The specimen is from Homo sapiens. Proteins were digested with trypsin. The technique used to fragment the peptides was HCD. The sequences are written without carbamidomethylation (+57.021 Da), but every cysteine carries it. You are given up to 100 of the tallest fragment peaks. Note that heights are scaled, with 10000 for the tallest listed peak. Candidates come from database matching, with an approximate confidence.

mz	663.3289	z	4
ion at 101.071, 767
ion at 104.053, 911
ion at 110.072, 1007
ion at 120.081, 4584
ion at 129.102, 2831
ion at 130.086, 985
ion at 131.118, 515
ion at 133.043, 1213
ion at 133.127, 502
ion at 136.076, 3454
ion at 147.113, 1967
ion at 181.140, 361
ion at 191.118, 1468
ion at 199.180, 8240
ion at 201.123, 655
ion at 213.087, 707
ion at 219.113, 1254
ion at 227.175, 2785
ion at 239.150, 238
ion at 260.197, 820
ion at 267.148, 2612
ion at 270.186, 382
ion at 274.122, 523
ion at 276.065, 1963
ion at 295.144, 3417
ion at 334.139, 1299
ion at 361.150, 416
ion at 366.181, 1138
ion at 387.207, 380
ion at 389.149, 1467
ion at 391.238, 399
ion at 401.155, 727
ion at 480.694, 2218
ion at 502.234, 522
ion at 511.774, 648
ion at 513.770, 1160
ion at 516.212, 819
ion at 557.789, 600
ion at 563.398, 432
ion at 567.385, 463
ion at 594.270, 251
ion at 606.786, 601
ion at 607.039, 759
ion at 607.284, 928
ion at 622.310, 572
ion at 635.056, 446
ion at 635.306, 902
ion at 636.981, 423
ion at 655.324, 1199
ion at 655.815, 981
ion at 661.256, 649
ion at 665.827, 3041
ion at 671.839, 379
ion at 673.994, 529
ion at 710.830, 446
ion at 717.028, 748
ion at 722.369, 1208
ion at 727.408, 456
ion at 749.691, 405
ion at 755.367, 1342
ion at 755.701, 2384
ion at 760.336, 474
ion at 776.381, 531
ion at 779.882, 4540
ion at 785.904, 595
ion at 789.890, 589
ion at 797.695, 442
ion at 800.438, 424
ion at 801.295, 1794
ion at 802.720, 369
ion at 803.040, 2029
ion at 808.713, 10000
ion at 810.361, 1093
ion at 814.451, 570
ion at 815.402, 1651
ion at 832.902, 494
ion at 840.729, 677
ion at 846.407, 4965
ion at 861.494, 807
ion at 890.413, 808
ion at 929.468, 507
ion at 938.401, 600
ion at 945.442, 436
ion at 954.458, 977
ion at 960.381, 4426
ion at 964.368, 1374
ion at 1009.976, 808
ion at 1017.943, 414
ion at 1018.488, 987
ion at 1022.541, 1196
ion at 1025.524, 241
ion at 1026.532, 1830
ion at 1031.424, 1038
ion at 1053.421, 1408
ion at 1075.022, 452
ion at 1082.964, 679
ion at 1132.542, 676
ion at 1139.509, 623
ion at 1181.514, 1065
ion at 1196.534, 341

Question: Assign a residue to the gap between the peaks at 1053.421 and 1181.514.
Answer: Peak-to-peak difference 128.093; matches lysine (K), residue mass 128.095.

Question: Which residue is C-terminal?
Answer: Lysine, symbol K.

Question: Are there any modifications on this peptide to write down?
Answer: Nope.

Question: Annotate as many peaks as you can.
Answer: 147.113 is y1+ +K; 260.197 is y2+ +L; 391.238 is y3+ +M; 938.401 is y7+; 1053.421 is y8+ +D; 1181.514 is y9+ +K; 832.902 is y13++; 890.413 is y14++ +D; 954.458 is y15++ +K; 1018.488 is y16++ +Q; 1075.022 is y17++ +I; 717.028 is y17+++; 1132.542 is y18++ +D; 755.367 is y18+++; 808.713 is y19+++ +C; 606.786 is y19++++; 846.407 is y20+++ +L; 635.056 is y20++++; 227.175 is b2+ +IL; 387.207 is b3+ +C; 502.234 is b4+ +D; 797.695 is b19+++; 129.102 is y1-H2O+; 130.086 is y1-NH3+; 710.830 is y11-NH3++; 945.442 is y15-H2O++; 1009.976 is y16-NH3++; 199.180 is a2+; 389.149 is int. LCD; 101.071 is imm(Q); 104.053 is imm(M); 133.043 is imm(C(cam)); 607.039 is y19++++ M+1; 607.284 is y19++++ M+2; 635.306 is y20++++ M+1; 755.701 is y18+++ M+1

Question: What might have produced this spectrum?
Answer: ILCDIQKDNLQKKDECEEMLK
Est. probability: 0.99